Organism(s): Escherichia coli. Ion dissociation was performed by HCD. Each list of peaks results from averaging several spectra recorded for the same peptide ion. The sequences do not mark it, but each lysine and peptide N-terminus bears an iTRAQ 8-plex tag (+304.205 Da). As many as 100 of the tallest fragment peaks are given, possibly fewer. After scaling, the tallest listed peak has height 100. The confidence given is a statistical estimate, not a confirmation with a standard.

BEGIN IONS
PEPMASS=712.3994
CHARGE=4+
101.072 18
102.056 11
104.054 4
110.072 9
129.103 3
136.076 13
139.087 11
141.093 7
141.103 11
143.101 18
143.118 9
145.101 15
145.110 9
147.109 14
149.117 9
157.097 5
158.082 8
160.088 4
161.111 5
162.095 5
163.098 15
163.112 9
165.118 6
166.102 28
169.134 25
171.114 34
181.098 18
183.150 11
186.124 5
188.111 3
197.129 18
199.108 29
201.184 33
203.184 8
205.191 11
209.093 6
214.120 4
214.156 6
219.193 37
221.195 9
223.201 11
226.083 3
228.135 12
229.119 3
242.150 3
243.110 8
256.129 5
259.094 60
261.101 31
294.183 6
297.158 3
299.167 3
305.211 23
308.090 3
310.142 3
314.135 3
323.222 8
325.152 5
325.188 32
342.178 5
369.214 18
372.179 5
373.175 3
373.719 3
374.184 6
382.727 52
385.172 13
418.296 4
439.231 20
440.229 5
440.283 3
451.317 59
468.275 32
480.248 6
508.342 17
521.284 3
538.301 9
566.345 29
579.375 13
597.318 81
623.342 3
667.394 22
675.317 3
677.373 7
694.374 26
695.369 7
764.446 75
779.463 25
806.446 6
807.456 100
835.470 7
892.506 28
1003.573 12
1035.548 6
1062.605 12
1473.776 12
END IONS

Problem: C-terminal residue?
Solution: Lysine, symbol K.

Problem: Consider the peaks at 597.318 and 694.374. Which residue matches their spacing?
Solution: The difference is 97.056, which corresponds to proline (P), residue mass 97.053.

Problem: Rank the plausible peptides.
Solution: YEPIPVQNVEPTLGIGAPTDK
Chance of being right: 0.99

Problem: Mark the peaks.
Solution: 101.072 (Q immonium), 102.056 (E immonium), 136.076 (Y immonium), 143.118 (int LG-CO), 169.134 (int PV-CO), 171.114 (int LG), 181.098 (int PT-H2O), 186.124 (int NV-CO), 197.129 (int PV), 199.108 (int PT), 214.120 (int NV), 228.135 (int VQ), 229.119 (int VE), 242.150 (int IGA), 243.110 (int QN), 299.167 (int GIGA), 305.211 (intact tag), 314.135 (int PTD), 325.188 (int PVQ), 342.178 (int VQN), 369.214 (int PTLG), 373.719 (y4-H2O++), 382.727 (y4++), 385.172 (int APTD), 439.231 (int PVQN), 440.229 (int PVQN isotope), 440.283 (a1+), 451.317 (y1+), 468.275 (b1+), 538.301 (int PVQNV), 566.345 (y2+), 597.318 (b2+), 667.394 (y3+), 694.374 (b3+), 695.369 (b3+ isotope), 764.446 (y4+), 779.463 (a4+), 807.456 (b4+), 835.470 (y5+), 892.506 (y6+), 1003.573 (b6+), 1062.605 (y8+), 1473.776 (b10+)

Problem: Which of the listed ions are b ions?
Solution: b1, b2, b3, b4, b6 and b10.

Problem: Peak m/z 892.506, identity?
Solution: The ion at m/z 892.506 is y6+, corresponding to the last 6 residues (GAPTDK), charge 1+.

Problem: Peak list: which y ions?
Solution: y1, y2, y3, y4, y5, y6 and y8.